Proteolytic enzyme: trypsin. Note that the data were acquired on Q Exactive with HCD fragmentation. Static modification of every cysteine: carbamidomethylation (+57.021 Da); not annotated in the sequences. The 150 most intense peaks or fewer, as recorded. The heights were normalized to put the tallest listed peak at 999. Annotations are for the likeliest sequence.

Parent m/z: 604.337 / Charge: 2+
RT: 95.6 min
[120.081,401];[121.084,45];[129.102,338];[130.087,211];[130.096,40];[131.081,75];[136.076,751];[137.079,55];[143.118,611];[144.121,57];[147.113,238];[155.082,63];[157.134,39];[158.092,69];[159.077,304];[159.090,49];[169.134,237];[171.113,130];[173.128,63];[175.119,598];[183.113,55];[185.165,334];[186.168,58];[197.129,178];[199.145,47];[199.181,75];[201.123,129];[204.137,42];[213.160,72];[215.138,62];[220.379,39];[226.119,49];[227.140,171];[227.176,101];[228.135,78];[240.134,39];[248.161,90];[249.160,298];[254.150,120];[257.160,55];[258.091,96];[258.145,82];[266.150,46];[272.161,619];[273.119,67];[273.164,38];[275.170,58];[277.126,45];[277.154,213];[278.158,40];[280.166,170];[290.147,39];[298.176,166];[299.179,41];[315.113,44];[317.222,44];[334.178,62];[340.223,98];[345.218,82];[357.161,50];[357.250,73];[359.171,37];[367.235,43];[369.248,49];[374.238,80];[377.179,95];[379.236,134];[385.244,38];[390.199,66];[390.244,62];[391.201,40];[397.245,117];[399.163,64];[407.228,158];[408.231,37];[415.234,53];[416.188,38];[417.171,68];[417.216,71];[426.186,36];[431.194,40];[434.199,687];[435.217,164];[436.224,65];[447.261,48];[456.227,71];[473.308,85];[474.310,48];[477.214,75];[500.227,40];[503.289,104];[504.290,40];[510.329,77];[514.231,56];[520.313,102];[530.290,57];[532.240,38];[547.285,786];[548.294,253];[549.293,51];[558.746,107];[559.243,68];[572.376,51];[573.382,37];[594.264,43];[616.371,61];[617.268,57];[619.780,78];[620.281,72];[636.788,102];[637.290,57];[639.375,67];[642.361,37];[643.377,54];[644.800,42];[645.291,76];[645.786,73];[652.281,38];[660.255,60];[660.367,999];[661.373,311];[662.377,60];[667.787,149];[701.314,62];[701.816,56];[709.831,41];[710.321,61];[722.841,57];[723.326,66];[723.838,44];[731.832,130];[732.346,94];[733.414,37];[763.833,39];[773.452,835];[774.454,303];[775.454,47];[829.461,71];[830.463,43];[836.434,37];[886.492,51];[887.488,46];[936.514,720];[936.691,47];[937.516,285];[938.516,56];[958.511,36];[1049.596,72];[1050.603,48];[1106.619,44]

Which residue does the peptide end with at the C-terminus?
That is arginine (R).

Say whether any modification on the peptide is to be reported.
No modification to report.

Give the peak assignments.
660.367: y6, 773.452: y7, 547.285: y5, 136.076: Y immonium, 936.514: y8, 434.199: y4, 272.161: b3, 143.118: internal GL-CO, 175.119: y1, 661.373: y6 M+1, 159.077: b2, 774.454: y7 M+1, 249.160: internal LY-CO, 937.516: y8 M+1, 548.294: y5 M+1, 277.154: internal LY, 171.113: internal GL, 254.150: b3-H2O, 227.176: internal LL, 377.179: y3, 258.145: internal LGS, 131.081: a2, 199.181: internal LL-CO, 1049.596: y9, 417.216: b4-H2O, 158.092: y1-NH3, 417.171: y4-NH3, 273.119: y2-NH3, 334.178: internal GLY, 662.377: y6 M+2, 144.121: internal GL-CO M+1, 938.516: y8 M+2, 137.079: Y immonium M+1, 643.377: b6-H2O, 549.293: y5 M+2, 447.261: internal GLYL, 1050.603: y9 M+1, 775.454: y7 M+2, 1106.619: y10, 278.158: internal LY M+1, 290.147: y2, 240.134: internal LGS-H2O, 273.164: b3 M+1, 416.188: y4-H2O, 359.171: y3-H2O, 642.361: y6-H2O

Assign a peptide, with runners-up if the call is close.
TGLYLLLGSDR (confident)

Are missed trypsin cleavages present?
No missed sites.

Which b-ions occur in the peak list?
b2 and b3.